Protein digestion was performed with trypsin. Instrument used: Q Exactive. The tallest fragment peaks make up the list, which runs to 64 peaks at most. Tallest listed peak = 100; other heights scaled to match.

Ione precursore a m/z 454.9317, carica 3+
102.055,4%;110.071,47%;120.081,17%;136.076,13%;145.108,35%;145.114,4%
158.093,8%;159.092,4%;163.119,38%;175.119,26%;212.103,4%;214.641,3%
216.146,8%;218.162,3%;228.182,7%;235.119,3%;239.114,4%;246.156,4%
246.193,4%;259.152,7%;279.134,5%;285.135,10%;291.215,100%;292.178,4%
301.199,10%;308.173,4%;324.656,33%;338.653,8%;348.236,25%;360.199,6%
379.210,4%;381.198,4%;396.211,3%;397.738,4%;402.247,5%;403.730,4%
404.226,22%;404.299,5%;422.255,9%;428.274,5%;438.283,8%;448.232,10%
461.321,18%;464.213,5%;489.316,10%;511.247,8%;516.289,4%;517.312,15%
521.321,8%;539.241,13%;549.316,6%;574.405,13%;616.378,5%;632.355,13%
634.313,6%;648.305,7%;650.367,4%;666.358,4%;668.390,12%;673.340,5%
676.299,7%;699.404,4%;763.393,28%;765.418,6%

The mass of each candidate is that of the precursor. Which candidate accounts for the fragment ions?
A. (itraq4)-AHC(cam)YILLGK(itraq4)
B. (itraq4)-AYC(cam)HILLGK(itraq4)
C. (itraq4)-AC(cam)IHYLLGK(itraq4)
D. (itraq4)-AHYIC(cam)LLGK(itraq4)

B fits best. Ion types: b and y; matched: 7 for A, 9 for B, 5 for C and 5 for D.

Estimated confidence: firm
Ion assignments:
* 291.215 = y1+
* 110.071 = imm H
* 145.108 = cleaved tag
* 348.236 = y2+
* 461.321 = y3+
* 574.405 = y4+
* 539.241 = b3+
* 136.076 = imm Y
* 216.146 = b1+
* 338.653 = b4++
* 511.247 = a3+
* 676.299 = b4+
* 648.305 = a4+
* 379.210 = b2+